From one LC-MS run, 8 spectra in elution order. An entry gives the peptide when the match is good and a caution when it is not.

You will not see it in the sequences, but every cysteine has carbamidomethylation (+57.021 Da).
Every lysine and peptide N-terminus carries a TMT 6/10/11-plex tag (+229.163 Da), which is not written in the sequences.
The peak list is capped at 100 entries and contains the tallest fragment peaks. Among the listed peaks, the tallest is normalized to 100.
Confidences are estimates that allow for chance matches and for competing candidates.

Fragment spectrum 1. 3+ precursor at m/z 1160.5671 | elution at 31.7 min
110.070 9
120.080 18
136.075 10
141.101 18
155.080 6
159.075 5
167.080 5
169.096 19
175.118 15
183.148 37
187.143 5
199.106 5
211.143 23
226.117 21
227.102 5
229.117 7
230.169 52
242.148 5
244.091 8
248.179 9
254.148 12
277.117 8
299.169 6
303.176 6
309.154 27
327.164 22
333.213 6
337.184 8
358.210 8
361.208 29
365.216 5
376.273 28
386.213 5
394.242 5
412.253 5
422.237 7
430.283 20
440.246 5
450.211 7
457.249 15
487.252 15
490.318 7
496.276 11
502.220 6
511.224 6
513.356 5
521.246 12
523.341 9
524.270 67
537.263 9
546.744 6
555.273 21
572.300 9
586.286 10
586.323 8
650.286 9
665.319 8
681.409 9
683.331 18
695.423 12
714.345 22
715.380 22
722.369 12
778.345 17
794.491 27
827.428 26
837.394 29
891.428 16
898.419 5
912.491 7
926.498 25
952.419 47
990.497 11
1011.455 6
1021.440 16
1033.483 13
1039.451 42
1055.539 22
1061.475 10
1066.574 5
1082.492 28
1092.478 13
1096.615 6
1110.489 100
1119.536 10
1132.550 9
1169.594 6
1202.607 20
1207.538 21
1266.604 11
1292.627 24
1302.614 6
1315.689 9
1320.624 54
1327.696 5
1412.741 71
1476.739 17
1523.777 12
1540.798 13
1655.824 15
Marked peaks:
- 120.080: imm. F
- 136.075: imm. Y
- 175.118: y1
- 226.117: internal PAG
- 230.169: intact tag
- 303.176: y2
- 327.164: internal PAGT
- 333.213: a1
- 358.210: internal PLF
- 361.208: b1
- 386.213: y3-CH4SO
- 440.246: internal PAGTL
- 450.211: y3
- 457.249: y4-CH4SO
- 487.252: internal PLFE
- 496.276: a2
- 521.246: y4
- 524.270: b2
- 555.273: internal PAGTLD
- 586.286: y5-CH4SO
- 586.323: internal PLFEV
- 650.286: y5
- 714.345: y6-CH4SO
- 722.369: b4
- 778.345: y6
- 827.428: y7-CH4SO
- 837.394: b5
- 891.428: y7
- 926.498: y8-CH4SO
- 952.419: b6
- 990.497: y8
- 1011.455: a7
- 1021.440: b7-H2O
- 1039.451: b7
- 1055.539: y9-CH4SO
- 1082.492: a8
- 1092.478: b8-H2O
- 1110.489: b8
- 1119.536: y9
- 1202.607: y10-CH4SO
- 1207.538: b9
- 1266.604: y10
- 1292.627: a10
- 1302.614: b10-H2O
- 1315.689: y11-CH4SO
- 1320.624: b10
- 1412.741: y12-CH4SO
- 1476.739: y12
- 1540.798: y13-CH4SO
- 1655.824: y14-CH4SO
Top candidate: MYPTDDSAPLPAGTLDQPLFEVIQEAM[Oxidation]QR selected as M+1, 0.99
Elemental formula: C150[13C]4H241N36[15N]O50S2
Precursor neutral mass: 3478.679 Da (M+1 peak)

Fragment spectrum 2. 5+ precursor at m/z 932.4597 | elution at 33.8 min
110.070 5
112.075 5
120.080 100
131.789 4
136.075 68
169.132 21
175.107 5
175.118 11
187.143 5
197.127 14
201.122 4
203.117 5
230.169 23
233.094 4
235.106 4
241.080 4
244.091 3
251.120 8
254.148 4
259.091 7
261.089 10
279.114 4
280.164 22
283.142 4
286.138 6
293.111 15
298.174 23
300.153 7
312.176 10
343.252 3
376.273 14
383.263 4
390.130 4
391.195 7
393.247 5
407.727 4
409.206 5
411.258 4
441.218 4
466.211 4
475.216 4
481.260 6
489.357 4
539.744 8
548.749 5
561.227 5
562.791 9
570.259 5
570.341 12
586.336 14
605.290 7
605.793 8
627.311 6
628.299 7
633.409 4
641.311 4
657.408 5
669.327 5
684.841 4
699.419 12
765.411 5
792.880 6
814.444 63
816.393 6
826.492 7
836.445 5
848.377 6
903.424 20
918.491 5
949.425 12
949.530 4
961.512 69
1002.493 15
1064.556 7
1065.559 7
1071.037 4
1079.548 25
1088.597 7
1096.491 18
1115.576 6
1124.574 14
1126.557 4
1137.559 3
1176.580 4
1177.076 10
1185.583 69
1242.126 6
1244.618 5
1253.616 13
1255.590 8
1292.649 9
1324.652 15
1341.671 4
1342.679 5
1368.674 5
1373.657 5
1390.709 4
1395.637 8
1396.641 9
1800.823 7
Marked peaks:
- 110.070: imm. H
- 120.080: imm. F
- 136.075: imm. Y
- 169.132: internal PV-CO
- 175.118: y1
- 197.127: internal PV
- 201.122: internal VT
- 230.169: intact tag
- 235.106: internal SF
- 241.080: internal EE-H2O
- 244.091: internal NE
- 259.091: internal EE
- 280.164: internal PVT-H2O
- 293.111: internal YE
- 298.174: internal PVT
- 312.176: y2
- 343.252: b1
- 411.258: internal PVTI
- 441.218: y3
- 570.259: y4
- 570.341: internal PDK
- 586.336: b3
- 669.327: y5
- 699.419: b4
- 814.444: b5
- 816.393: y6
- 903.424: y7
- 961.512: b6
- 1002.493: y8
- 1071.037: y16-NH3 2+
- 1079.548: y16 2+
- 1115.576: y9
- 1124.574: b7
- 1176.580: y18-H2O 2+
- 1177.076: y18-NH3 2+
- 1185.583: y18 2+
- 1242.126: y19 2+
- 1244.618: y10
- 1253.616: b8
- 1292.649: y20 2+
- 1324.652: b9
- 1373.657: y11
- 1390.709: y22 2+
- 1800.823: y15
Top candidate: LNEIDFYEAFM[Oxidation]EEPVTIPDKPNSEEEIVSFVEEHR selected as M+2, 0.95
Elemental formula: C203[13C]8H317N45[15N]2O69S
Precursor neutral mass: 4657.262 Da (M+2 peak)

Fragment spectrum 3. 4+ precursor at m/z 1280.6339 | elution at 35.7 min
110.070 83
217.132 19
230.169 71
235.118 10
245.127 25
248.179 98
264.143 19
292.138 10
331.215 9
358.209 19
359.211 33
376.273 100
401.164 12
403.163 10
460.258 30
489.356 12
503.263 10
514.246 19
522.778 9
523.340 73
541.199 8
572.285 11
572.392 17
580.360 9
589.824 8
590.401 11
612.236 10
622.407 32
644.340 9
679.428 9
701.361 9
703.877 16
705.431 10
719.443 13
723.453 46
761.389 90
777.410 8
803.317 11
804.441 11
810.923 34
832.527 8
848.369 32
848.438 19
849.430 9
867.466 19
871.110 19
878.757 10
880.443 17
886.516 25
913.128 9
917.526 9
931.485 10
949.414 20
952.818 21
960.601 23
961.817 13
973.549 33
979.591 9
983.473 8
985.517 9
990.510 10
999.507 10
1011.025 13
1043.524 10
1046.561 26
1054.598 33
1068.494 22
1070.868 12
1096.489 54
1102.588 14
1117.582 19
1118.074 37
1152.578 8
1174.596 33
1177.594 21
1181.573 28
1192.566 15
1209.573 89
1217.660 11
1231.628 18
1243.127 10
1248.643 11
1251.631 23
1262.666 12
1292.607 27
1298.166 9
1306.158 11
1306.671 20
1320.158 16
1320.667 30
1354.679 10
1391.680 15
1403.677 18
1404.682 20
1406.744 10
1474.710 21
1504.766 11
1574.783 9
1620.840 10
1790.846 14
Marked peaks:
- 110.070: imm. H
- 230.169: intact tag
- 376.273: y1
- 489.356: y2
- 572.392: y3-H2O
- 590.401: y3
- 719.443: y4
- 777.410: b9 2+
- 832.527: y5
- 878.757: b18 3+
- 979.591: y6
- 983.473: b12-H2O 2+
- 1192.566: b16 2+
Top candidate: LKPESM[Oxidation]YETWEDDLDGIHIVAFAEEADPDGYEFLETLK, 0.55; or LKP[Oxidation]ESMYETWEDDLDGIHIVAFAEEADPDGYEFLETLK, 0.05; or something unlisted, 0.40
Too few site-determining ions to place the modification firmly.
Precursor neutral mass: 5118.506 Da

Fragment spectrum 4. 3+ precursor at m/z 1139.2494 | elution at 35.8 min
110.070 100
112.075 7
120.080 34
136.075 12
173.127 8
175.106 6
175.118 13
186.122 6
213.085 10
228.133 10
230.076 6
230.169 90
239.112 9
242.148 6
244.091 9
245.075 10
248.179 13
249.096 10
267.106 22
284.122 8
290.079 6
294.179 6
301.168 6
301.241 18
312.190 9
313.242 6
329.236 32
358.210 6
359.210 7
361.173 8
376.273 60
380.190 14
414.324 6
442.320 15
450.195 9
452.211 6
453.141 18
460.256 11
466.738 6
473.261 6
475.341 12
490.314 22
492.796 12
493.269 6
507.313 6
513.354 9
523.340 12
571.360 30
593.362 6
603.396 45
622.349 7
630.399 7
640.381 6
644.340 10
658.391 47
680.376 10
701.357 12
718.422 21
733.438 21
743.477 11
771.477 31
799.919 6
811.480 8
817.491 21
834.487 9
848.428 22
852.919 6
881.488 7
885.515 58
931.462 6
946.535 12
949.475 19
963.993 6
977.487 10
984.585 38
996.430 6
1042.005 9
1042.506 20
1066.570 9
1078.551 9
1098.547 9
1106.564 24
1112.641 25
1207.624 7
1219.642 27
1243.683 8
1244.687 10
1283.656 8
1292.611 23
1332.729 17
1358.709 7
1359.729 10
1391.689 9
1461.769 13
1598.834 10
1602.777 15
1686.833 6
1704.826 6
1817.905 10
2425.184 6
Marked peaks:
- 110.070: imm. H
- 228.133: internal IN
- 230.169: intact tag
- 239.112: internal HE-CO
- 245.075: internal DE
- 249.096: internal HE-H2O
- 267.106: internal HE
- 290.079: internal CE
- 301.241: a1
- 329.236: b1
- 376.273: y1
- 380.190: internal LHE
- 414.324: a2
- 442.320: b2
- 490.314: y2
- 493.269: internal LHEI
- 571.360: b3
- 603.396: y3
- 630.399: a4
- 640.381: b4-H2O
- 658.391: b4
- 718.422: y4
- 743.477: a5
- 771.477: b5
- 799.919: y11 2+
- 817.491: y5
- 885.515: b6
- 946.535: y6
- 977.487: b15 2+
- 984.585: b7
- 1042.005: b16 2+
- 1042.506: b16 2+ iso1
- 1098.547: b17 2+
- 1106.564: y7
- 1112.641: b8
- 1219.642: y8
- 1243.683: b9
- 1244.687: b9 iso1
- 1332.729: y9
- 1358.709: b10
- 1461.769: y10
- 1598.834: y11
- 1602.777: b12
Top candidate: VLESINVQMDEDTLHEILCEVDLNK selected as M+1, 0.99
Elemental formula: C141[13C]8H246N34[15N]2O50S2
Precursor neutral mass: 3414.726 Da (M+1 peak)

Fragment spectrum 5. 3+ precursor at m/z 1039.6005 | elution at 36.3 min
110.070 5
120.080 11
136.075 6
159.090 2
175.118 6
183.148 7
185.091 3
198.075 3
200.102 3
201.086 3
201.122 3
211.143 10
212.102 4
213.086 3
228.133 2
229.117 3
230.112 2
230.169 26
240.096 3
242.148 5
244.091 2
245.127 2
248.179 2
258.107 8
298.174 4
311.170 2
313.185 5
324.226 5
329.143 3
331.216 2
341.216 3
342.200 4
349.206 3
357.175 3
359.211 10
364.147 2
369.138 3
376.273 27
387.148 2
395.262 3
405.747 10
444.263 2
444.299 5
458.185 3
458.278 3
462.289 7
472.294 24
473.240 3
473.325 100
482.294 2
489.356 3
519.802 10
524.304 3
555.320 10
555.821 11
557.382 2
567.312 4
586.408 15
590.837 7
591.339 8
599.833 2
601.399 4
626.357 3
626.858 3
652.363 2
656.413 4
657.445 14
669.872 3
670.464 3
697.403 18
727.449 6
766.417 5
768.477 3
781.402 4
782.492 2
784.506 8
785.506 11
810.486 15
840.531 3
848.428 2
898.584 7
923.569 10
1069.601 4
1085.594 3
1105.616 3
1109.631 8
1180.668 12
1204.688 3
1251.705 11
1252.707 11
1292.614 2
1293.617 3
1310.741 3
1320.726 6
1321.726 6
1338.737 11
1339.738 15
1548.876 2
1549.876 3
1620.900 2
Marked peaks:
- 183.148: internal IP-CO
- 185.091: internal SP
- 200.102: internal QA
- 201.086: internal AE
- 201.122: internal LD-CO
- 211.143: internal IP
- 212.102: internal AAS-H2O
- 229.117: internal LD
- 230.112: internal AAS
- 230.169: intact tag
- 240.096: internal EQ-H2O
- 242.148: internal QL
- 258.107: internal EQ
- 298.174: internal SPL
- 313.185: internal LQA
- 324.226: internal PLI
- 329.143: internal AEQ
- 331.216: a1
- 341.216: internal VLQ
- 342.200: internal LLD
- 357.175: internal QEV
- 359.211: b1
- 369.138: internal EQE-H2O
- 376.273: y1
- 387.148: internal EQE
- 395.262: internal PLIA
- 444.299: a2
- 458.185: internal AEQE
- 472.294: b2
- 473.325: y2
- 524.304: internal PLIAE
- 567.312: internal PQLLD
- 586.408: y3
- 652.363: internal PLIAEQ
- 657.445: y4
- 697.403: b4
- 768.477: y5-NH3
- 782.492: a5
- 785.506: y5
- 810.486: b5
- 898.584: y6
- 923.569: b6
- 1109.631: b8
- 1180.668: b9
- 1251.705: b10
- 1252.707: b10 iso1
- 1310.741: a11
- 1320.726: b11-H2O
- 1321.726: b11-H2O iso1
- 1338.737: b11
- 1339.738: b11 iso1
- 1548.876: b13
- 1549.876: b13 iso1
Top candidate: EIPQLLDAAASPLIAEQEVLQALPK selected as M+1, 0.99
Elemental formula: C136[13C]8H241N31[15N]2O42
Precursor neutral mass: 3115.780 Da (M+1 peak)

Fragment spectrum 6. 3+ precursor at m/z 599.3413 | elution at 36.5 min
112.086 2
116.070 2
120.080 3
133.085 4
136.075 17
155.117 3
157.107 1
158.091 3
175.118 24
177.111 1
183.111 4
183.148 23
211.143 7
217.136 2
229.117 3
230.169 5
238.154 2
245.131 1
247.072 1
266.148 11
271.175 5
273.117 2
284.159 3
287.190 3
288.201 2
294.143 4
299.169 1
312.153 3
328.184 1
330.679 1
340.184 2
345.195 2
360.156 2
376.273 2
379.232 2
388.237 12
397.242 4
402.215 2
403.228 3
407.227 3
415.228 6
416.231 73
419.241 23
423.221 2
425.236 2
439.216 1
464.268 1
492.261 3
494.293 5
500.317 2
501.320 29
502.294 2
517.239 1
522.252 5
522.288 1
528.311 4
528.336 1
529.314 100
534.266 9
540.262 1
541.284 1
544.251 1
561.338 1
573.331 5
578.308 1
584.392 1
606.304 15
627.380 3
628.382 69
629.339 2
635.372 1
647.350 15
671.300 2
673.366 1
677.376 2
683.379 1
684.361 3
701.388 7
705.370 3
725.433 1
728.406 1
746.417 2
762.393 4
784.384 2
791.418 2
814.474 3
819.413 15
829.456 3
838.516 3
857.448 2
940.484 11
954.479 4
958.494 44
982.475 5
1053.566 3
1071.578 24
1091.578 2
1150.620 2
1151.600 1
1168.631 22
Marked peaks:
- 112.086: imm. R-NH3
- 155.117: internal T[Dehydrated]V-CO
- 157.107: y1-H2O
- 158.091: y1-NH3
- 175.118: y1
- 183.111: internal T[Dehydrated]V
- 183.148: internal PL-CO
- 211.143: internal PL
- 217.136: internal ML-CO
- 229.117: internal LD
- 230.169: intact tag
- 245.131: internal ML
- 247.072: internal DM
- 271.175: y2-NH3
- 287.190: b1
- 288.201: y2
- 294.143: internal ET[Dehydrated]V-H2O
- 312.153: internal ET[Dehydrated]V
- 328.184: internal VLD
- 340.184: internal PLE
- 360.156: internal LDM
- 388.237: a2
- 402.215: y3-NH3
- 415.228: y7 2+
- 416.231: b2
- 419.241: y3
- 423.221: internal PLET[Dehydrated]
- 425.236: internal LET[Dehydrated]V
- 501.320: a3
- 517.239: y4-NH3
- 522.288: internal PLET[Dehydrated]V
- 529.314: b3
- 534.266: y4
- 628.382: b4
- 629.339: y5-H2O
- 635.372: internal PLET[Dehydrated]VL
- 647.350: y5
- 725.433: b5
- 728.406: y6-H2O
- 746.417: y6
- 829.456: y7
- 838.516: b6
- 940.484: y8-H2O
- 958.494: y8
- 1053.566: y9-H2O
- 1071.578: y9
- 1150.620: y10-H2O
- 1151.600: y10-NH3
- 1168.631: y10
Top candidate: GELVPLET[Dehydrated]VLDMLR, 0.80; or GELVPLE[Dehydrated]TVLDMLR, 0.05
Too few site-determining ions to place the modification firmly.
Precursor neutral mass: 1795.002 Da

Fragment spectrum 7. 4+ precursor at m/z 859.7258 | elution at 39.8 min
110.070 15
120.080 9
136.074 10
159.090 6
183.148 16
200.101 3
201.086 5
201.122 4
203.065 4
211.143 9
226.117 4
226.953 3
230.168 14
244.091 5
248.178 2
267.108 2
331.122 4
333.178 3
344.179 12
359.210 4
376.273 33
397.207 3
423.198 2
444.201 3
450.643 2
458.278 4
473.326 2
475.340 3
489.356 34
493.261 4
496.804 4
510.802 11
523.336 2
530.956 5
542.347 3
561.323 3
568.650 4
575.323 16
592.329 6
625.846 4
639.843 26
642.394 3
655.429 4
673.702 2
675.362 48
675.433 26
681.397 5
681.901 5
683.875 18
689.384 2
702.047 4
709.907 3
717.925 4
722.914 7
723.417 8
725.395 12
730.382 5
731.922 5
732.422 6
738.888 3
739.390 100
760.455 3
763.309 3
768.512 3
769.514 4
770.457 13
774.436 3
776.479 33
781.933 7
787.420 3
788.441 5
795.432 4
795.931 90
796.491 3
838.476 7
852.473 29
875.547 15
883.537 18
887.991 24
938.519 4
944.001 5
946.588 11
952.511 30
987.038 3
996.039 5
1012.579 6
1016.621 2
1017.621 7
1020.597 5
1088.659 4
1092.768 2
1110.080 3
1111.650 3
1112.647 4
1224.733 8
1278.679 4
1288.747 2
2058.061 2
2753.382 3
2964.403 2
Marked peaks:
- 110.070: imm. H
- 159.090: imm. W
- 200.101: internal AQ
- 201.086: internal EA
- 201.122: internal LS
- 203.065: internal SD
- 230.168: intact tag
- 244.091: internal DQ
- 267.108: internal HE
- 331.122: internal SDQ
- 359.210: b1
- 376.273: y1
- 458.278: b2
- 489.356: y2
- 510.802: b7 2+
- 575.323: b8 2+
- 639.843: b9 2+
- 642.394: b4
- 675.362: b10 2+
- 675.433: y3
- 730.382: b11-H2O 2+
- 739.390: b11 2+
- 770.457: b5
- 776.479: y4
- 787.420: b12-NH3 2+
- 795.931: b12 2+
- 852.473: b13 2+
- 875.547: y5
- 883.537: b6
- 887.991: b14 2+
- 944.001: b15-NH3 2+
- 946.588: y6
- 952.511: b15 2+
- 1017.621: y7
- 1020.597: b7
- 1088.659: y8
- 1110.080: b18 2+
- 1278.679: b9
Top candidate: EVLAQLHEEAQLLAELSDQAAAVTWLK selected as M+1, 0.99
Elemental formula: C149[13C]8H254N36[15N]2O47
Precursor neutral mass: 3434.874 Da (M+1 peak)

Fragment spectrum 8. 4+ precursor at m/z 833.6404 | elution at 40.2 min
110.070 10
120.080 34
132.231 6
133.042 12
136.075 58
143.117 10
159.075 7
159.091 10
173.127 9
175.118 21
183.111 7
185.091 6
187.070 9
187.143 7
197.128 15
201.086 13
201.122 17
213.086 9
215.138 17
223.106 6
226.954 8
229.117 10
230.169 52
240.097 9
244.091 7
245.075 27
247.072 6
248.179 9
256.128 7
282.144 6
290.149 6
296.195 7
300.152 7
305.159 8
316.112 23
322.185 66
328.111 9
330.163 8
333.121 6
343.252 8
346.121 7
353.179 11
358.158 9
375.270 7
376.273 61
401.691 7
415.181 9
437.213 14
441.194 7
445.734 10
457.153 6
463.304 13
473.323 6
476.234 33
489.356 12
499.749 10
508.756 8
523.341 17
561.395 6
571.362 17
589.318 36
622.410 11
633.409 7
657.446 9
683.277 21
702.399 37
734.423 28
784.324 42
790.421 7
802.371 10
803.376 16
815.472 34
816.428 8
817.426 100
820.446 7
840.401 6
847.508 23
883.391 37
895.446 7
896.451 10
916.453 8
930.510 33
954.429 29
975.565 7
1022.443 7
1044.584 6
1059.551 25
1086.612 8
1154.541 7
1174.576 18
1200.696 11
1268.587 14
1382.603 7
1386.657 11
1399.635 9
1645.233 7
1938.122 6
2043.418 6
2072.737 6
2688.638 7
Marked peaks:
- 120.080: imm. F
- 175.118: y1
- 230.169: intact tag
- 300.152: internal IDA
- 305.159: y2-NH3
- 316.112: internal DAE
- 322.185: y2
- 328.111: internal DET-H2O
- 330.163: internal TID
- 333.121: internal MNS
- 346.121: internal DET
- 358.158: internal DLE
- 415.181: internal DAEV
- 437.213: y3
- 476.234: b2
- 589.318: b3
- 683.277: y5
- 702.399: b4
- 784.324: y6
- 817.426: b5
- 883.391: y7
- 930.510: b6
- 954.429: y8
- 1059.551: b7
- 1154.541: y10
- 1174.576: b8
- 1268.587: y11
- 1382.603: y12-NH3
- 1386.657: b10-H2O
- 1399.635: y12
Top candidate: MDLIDLEDETIDAEVMNSLAVTMDDFR selected as M+1, 0.99
Elemental formula: C138[13C]4H229N32[15N]O52S3
Precursor neutral mass: 3330.532 Da (M+1 peak)

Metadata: Proteins were cut into peptides with trypsin. Dissociation method: HCD.